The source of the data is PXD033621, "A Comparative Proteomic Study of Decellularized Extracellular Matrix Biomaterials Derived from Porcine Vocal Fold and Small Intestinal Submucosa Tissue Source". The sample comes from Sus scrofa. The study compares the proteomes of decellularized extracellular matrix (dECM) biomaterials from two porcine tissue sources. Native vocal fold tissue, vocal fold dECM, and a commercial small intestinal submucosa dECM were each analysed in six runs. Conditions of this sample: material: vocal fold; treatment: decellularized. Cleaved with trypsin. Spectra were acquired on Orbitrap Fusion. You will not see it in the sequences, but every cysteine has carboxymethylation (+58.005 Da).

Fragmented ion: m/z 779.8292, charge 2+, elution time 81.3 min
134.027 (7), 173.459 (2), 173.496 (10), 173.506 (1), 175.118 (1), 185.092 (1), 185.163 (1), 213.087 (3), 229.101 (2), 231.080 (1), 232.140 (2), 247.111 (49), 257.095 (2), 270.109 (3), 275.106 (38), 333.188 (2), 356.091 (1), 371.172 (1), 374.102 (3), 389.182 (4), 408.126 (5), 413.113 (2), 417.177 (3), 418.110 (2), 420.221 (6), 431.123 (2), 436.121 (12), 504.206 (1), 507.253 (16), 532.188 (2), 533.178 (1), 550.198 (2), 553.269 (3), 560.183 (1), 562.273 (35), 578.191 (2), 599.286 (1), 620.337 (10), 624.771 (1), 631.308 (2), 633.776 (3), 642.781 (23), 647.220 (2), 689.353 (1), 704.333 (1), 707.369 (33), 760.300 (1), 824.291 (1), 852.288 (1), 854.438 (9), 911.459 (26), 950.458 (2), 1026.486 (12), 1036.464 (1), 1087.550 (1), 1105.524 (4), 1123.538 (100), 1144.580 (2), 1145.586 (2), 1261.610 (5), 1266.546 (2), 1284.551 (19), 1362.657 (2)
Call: CLCPDGFSLSSTGR [0.99]
Mods: only the fixed ones
Error: -0.1 ppm
Share of listed intensity explained: 89%
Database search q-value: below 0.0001
Measured neutral mass: 1557.644 Da
Matched peaks: {"a_1": 134.027, "y_1": 175.118, "internal PD-CO": 185.092, "internal PD": 213.087, "y_2": 232.140, "a_2": 247.111, "b_2-H2O": 257.095, "internal PDG": 270.109, "b_2": 275.106, "y_3": 333.188, "internal CPD": 374.102, "a_3": 408.126, "internal PDGF": 417.177, "b_3-H2O": 418.110, "y_4": 420.221, "internal CPDG": 431.123, "b_3": 436.121, "internal PDGFS": 504.206, "y_5": 507.253, "b_4": 533.178, "y_11-H2O++": 553.269, "y_11++": 562.273, "y_6": 620.337, "y_12-H2O++": 633.776, "y_12++": 642.781, "y_7-H2O": 689.353, "y_7": 707.369, "a_7": 824.291, "b_7": 852.288, "y_8": 854.438, "y_9": 911.459, "y_10": 1026.486, "y_11-H2O": 1105.524, "y_11": 1123.538, "y_12-H2O": 1266.546, "y_12": 1284.551}